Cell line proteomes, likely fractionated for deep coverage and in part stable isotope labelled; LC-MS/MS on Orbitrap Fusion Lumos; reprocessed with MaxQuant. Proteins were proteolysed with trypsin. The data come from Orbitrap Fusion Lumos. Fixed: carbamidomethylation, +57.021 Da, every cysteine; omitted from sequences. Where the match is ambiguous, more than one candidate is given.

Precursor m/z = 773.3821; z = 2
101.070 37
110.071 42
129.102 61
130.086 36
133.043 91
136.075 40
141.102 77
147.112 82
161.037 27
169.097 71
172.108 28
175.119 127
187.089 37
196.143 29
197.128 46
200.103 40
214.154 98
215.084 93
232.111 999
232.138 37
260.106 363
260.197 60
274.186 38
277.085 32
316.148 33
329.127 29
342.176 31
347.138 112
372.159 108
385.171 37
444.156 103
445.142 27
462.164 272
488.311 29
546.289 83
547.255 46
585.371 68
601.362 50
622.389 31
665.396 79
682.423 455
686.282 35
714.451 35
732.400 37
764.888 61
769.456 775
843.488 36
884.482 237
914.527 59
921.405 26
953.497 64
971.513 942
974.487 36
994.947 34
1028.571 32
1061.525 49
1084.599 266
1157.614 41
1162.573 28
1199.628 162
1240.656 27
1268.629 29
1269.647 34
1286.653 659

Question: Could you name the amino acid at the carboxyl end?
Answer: Arginine, written R.

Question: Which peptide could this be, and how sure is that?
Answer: CVSDISDSPPTLVR - 0.99

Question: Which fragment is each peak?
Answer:
y1 175.119
y2 274.186
y5 585.371
y6 682.423
y7 769.456
y8 884.482
y9 971.513
y10 1084.599
y11 1199.628
y12 1286.653
b2 260.106
b3 347.138
b4 462.164
y6-NH3 665.396
y9-H2O 953.497
b3-H2O 329.127
b4-H2O 444.156
a1 133.043
a2 232.111
internal SDI 316.148

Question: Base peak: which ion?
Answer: Peak m/z 232.111 -> a2: the first 2 residues (CV), charge 1+, minus CO.

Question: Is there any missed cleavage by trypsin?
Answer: No.

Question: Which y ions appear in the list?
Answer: y1, y2, y5, y6, y7, y8, y9, y10, y11 and y12.